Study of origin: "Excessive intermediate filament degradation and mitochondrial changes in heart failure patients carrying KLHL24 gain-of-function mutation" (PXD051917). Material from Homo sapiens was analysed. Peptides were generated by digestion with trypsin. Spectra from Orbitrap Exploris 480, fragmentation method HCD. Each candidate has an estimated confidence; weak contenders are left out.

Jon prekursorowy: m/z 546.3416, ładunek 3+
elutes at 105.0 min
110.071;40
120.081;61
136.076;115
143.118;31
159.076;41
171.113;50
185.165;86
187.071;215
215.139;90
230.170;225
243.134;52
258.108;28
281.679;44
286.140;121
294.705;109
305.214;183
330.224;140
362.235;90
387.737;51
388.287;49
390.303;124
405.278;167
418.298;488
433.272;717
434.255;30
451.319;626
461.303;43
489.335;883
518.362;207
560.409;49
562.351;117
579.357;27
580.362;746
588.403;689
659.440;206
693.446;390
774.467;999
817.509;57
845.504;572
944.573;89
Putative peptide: [+304.2071]-LAVADAVIEK[+304.2071] (0.99)
Protein's organism: Homo sapiens | Measured neutral mass: 1636.003 Da
Identified fragments: 774.467 is b5, 489.335 is b2, 580.362 is y2, 588.403 is b3, 451.319 is y1, 845.504 is b6, 418.298 is b1, 693.446 is y3, 187.071 is internal-AD, 659.440 is b4, 305.214 is cleaved tag, 390.303 is a1, 286.140 is internal-VAD, 562.351 is y2-H2O, 215.139 is internal-IE-CO, 944.573 is b7, 817.509 is a6, 243.134 is internal-IE, 171.113 is internal-AV, 560.409 is a3, 281.679 is y2-H2O²⁺, 159.076 is internal-AD-CO, 143.118 is internal-AV-CO, 258.108 is internal-ADA